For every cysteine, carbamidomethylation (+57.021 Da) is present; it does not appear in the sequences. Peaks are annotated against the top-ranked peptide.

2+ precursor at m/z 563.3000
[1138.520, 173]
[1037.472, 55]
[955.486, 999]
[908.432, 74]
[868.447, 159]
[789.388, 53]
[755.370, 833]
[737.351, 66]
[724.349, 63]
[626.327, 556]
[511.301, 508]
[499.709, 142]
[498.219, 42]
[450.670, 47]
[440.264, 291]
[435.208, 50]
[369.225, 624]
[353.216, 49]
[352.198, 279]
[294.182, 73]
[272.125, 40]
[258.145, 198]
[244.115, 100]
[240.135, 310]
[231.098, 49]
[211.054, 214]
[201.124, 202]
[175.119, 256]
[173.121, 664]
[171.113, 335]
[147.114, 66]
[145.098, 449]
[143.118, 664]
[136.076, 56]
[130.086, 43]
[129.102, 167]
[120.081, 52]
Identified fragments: 143.118 a2+; 171.113 b2+; 175.119 y1+; 201.124 internal-SI; 240.135 b3-H2O+; 258.145 b3+; 352.198 y3-NH3+; 353.216 b4-H2O+; 369.225 y3+; 440.264 y4+; 511.301 y5+; 626.327 y6+; 755.370 y7+; 868.447 y8+; 955.486 y9+
Call: AVSIEDAAPPR
ID confidence: 99%
Molecular formula: C48H80N14O17; Calculated monoisotopic mass: 1124.5826 Da; Precursor error: +2.5 ppm; Intensity explained: 70%; Backbone bonds with an ion: 8 of 10; Source protein: Protein HflK (hlfK, Q57CB1); Specificity: one end was not made by the enzyme; Order not fixed by the main ion series: A1-V2

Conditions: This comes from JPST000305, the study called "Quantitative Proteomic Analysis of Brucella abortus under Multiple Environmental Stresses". Sampled organism(s): Brucella abortus. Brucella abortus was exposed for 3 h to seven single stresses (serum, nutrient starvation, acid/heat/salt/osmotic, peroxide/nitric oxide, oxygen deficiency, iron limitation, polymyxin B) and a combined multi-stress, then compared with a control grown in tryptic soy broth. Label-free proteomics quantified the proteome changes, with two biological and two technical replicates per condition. Sample details: strain: 104-M; material: cells. The proteins were cleaved with trypsin. Instrument = Q Exactive.